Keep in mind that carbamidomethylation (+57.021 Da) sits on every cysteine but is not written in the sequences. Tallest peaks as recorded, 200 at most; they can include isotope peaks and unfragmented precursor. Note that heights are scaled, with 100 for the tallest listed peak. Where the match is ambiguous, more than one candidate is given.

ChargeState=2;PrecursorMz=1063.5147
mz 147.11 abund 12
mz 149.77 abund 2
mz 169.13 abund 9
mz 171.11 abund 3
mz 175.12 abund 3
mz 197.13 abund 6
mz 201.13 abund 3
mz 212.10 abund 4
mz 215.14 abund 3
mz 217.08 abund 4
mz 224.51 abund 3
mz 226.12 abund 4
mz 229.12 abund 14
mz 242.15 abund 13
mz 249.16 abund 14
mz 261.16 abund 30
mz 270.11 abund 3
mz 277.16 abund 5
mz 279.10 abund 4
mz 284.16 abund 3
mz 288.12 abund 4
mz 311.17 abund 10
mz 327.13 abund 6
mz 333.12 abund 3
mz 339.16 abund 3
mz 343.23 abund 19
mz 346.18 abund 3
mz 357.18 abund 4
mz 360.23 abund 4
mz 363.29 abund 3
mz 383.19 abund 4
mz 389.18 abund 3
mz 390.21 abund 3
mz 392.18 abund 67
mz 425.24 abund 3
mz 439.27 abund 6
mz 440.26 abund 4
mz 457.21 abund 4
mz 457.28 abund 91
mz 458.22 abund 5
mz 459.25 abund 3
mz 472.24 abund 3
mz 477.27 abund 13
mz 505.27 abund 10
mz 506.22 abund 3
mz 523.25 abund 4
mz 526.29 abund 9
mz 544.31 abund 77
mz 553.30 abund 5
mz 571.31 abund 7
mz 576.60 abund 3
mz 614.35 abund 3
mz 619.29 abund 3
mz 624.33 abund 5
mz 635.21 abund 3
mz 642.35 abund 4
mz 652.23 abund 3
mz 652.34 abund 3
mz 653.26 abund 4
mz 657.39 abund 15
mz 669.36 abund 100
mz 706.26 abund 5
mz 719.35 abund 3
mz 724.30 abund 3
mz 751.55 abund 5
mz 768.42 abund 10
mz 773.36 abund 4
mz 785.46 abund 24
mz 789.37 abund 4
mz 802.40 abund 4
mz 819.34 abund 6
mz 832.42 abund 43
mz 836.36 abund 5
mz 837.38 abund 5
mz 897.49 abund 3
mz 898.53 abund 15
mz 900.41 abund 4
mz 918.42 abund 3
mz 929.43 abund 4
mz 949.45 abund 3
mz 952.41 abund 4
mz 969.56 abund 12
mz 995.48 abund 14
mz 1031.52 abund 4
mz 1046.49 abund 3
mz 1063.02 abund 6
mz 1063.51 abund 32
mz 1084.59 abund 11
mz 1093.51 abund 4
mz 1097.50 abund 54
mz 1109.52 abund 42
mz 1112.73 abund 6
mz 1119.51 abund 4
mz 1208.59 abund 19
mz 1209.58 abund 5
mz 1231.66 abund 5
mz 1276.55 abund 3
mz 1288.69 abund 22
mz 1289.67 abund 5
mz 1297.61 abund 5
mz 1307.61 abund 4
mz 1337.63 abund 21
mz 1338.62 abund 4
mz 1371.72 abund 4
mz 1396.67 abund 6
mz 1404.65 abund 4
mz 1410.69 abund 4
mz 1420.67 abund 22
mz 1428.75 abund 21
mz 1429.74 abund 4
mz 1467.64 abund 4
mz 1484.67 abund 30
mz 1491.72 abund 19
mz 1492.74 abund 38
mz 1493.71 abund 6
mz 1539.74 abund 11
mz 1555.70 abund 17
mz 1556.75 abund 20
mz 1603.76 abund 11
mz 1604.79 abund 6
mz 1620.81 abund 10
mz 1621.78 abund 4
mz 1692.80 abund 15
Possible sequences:
* GLADTLAM[Oxidation]EVNYYPDNPVK - good
Mods: oxidation on M8 | Calculated mass: 2125.0038 Da | Intensity explained: 43% | Backbone bonds with an ion: 15 of 18 | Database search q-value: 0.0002 | Protein match: 3-dehydrosphinganine reductase (SMACR_06713, A0A8S8ZV99) | Position in protein: 225-243 | Protein's organism: Sordaria macrospora | Neutral mass: 2125.015 Da | Order not shown by the fragments: G1-L2, P14-D15, P17-V18
Explained peaks: 147.11 -> y1 | 171.11 -> b2 | 242.15 -> b3 | 270.11 -> internal-ADT-H2O | 288.12 -> internal-ADT | 311.17 -> internal-NPV | 327.13 -> internal-PDN | 339.16 -> b4-H2O | 343.23 -> y3 | 357.18 -> b4 | 439.27 -> y4-H2O | 440.26 -> y4-NH3 | 457.28 -> y4 | 458.22 -> b5 | 523.25 -> internal-PDNPV | 553.30 -> b6-H2O | 571.31 -> b6 | 614.35 -> a7 | 624.33 -> b7-H2O | 642.35 -> b7 | 669.36 -> y6 | 832.42 -> y7 | 900.41 -> b9-H2O | 918.42 -> b9 | 995.48 -> y8 | 1063.51 -> parent++ | 1109.52 -> y9 | 1208.59 -> y10 | 1337.63 -> y11 | 1420.67 -> y12-CH4SO | 1467.64 -> y12-NH3 | 1484.67 -> y12 | 1491.72 -> y13-CH4SO | 1555.70 -> y13 | 1604.79 -> y14-CH4SO

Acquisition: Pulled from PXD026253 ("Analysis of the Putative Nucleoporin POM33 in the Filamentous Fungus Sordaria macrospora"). The sample was prepared from Sordaria macrospora. Digested with trypsin. Measurements were performed with Q Exactive HF as the instrument. Where isotope peaks gave a fragment's charge, it was converted to its singly charged m/z.